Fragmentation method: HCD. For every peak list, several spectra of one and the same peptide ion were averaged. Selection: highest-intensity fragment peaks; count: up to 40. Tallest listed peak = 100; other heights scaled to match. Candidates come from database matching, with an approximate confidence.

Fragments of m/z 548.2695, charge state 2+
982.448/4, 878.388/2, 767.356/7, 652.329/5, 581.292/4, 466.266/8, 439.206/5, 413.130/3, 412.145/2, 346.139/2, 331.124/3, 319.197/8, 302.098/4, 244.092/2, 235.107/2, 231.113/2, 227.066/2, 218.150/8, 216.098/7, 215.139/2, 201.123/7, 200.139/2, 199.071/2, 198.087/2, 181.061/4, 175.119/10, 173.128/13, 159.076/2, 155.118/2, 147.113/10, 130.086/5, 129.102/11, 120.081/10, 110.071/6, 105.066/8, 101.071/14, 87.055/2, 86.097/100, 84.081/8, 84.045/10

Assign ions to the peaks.
84.045 = Q-NH3 immonium, 84.081 = K-NH3 immonium, 86.097 = L/I immonium, 101.071 = Q immonium, 120.081 = F immonium, 129.102 = y1-H2O+, 130.086 = y1-NH3+, 147.113 = y1+, 173.128 = a2+, 198.087 = int. SQ-H2O, 200.139 = y2-H2O+, 201.123 = b2+, 216.098 = int. SQ, 218.150 = y2+, 244.092 = int. QD, 302.098 = int. DAD, 319.197 = y3+, 331.124 = int. SQD, 439.206 = y8-H2O++, 466.266 = y4+, 581.292 = y5+, 652.329 = y6+, 767.356 = y7+, 878.388 = b8+, 982.448 = y9+

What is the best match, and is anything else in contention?
ISQDADFTAK (firm)

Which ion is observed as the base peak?
Peak m/z 86.097 -> L/I immonium: the immonium ion of leucine or isoleucine.